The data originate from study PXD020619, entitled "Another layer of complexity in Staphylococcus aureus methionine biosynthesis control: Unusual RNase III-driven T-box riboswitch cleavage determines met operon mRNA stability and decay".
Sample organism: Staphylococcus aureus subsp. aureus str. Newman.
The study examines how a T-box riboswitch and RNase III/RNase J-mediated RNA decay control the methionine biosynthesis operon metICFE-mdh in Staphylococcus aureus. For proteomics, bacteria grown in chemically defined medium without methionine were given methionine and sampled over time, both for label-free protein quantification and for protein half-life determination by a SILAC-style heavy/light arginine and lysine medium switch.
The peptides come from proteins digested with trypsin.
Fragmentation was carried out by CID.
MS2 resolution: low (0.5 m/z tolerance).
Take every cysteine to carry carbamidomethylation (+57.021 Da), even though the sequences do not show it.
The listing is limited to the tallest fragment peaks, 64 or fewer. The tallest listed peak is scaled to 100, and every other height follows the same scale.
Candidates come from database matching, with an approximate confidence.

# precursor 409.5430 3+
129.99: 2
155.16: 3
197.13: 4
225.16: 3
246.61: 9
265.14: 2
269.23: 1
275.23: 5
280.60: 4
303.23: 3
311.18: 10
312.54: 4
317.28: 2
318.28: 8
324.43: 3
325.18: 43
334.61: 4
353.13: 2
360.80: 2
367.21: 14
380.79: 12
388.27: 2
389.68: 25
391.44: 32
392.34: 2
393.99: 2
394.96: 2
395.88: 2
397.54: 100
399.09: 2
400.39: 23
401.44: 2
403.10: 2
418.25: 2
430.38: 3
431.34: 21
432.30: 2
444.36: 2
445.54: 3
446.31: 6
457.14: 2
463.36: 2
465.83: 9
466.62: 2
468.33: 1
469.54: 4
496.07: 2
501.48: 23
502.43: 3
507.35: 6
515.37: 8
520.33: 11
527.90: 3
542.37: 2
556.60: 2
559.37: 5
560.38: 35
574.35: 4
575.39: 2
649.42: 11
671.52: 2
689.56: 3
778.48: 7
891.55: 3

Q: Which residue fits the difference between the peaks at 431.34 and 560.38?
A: Observed 129.04, residue mass 129.04, matched to glutamate (E).

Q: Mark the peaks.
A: 155.16 y_1 | 318.28 y_2 | 431.34 y_3 | 560.38 y_4 | 689.56 y_5 | 445.54 y_7^2 | 542.37 y_4-18 | 520.33 b_5-18 | 649.42 b_6-18 | 325.18 b_6-18^2 | 389.68 b_7-18^2 | 432.30 y_3 M+1

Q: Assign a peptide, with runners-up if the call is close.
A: EAHSLEELYK(+8) - 0.99

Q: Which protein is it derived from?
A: Glutamyl-tRNA(Gln) amidotransferase subunit A (gatA, A6QIC8), residues 335 to 344.

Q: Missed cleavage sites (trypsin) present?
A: It has none.